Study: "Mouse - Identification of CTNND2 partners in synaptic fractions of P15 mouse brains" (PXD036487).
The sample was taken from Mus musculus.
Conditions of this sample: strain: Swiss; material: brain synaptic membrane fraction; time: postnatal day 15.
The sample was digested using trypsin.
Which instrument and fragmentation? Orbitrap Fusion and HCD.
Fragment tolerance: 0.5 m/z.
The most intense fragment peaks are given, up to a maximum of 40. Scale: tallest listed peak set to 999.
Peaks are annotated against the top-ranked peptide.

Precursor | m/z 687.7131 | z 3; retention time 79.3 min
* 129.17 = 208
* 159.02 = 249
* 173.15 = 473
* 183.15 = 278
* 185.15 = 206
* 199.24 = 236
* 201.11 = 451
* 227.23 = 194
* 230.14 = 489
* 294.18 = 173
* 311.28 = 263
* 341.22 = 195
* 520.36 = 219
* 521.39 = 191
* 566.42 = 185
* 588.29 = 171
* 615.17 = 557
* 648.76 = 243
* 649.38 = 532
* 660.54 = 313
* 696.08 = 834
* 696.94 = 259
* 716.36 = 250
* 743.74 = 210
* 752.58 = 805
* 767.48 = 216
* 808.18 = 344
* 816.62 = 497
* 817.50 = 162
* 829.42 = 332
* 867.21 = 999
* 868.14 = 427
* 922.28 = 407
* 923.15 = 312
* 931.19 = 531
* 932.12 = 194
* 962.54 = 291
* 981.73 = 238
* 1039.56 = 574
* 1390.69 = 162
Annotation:
y2: 294.18
y5: 649.38
y8: 962.54
y11^2: 660.54
y12: 1390.69
y12^2: 696.08
y13^2: 752.58
y14^2: 816.62
y15^2: 867.21
y16^2: 931.19
y17^2: 981.73
b2: 201.11
b11^2: 615.17
y1-H2O: 129.17
b2-H2O: 183.15
b3-H2O: 311.28
a2: 173.15
y13-H2O^2 or y13-NH3^2: 743.74
Sequence: VTQTQLAEDIEALKVQFK
Estimated probability: 99%
Theoretical neutral mass: 2060.1154 Da; Precursor mass error: +1.0 ppm; Matched intensity: 56%; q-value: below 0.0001; Protein match: Transmembrane and coiled-coil domain protein 3 (Tmcc3, Q8R310); Protein positions: 299-316; Observed mass: 2060.117 Da